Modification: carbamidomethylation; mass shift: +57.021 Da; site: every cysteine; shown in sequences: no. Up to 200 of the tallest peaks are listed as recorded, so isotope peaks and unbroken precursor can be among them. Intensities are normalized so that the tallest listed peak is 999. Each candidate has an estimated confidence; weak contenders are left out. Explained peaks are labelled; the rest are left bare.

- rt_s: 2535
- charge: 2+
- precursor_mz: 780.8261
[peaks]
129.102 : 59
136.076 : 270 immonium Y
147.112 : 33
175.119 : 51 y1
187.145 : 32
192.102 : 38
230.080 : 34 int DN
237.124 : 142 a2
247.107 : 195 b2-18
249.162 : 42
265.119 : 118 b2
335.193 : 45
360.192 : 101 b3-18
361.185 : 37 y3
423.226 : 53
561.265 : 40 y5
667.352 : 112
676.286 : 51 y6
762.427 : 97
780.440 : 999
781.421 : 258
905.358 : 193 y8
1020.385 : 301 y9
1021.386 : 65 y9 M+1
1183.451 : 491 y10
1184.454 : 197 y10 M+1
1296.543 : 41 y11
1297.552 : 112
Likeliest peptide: YTIYDNDDAEEGR 0.99
Calculated mass: 1559.6376 Da
Matched intensity: 55%
Source protein: Serine/threonine-protein phosphatase 6 regulatory subunit 3-like (LOC101260507, A0A3Q7J035)
Taxon: Solanum lycopersicum
Order not fixed by the main ion series: Y1-T2, N6-D7, A9-E10, E11-G12

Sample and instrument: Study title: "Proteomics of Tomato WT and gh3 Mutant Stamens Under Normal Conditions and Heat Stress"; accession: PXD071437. Sample organism: Solanum lycopersicum. Recorded for this sample: strain: Micro-Tom; material: stamens from 10 mm floral buds. Cleaved with trypsin. Data acquired on Q Exactive.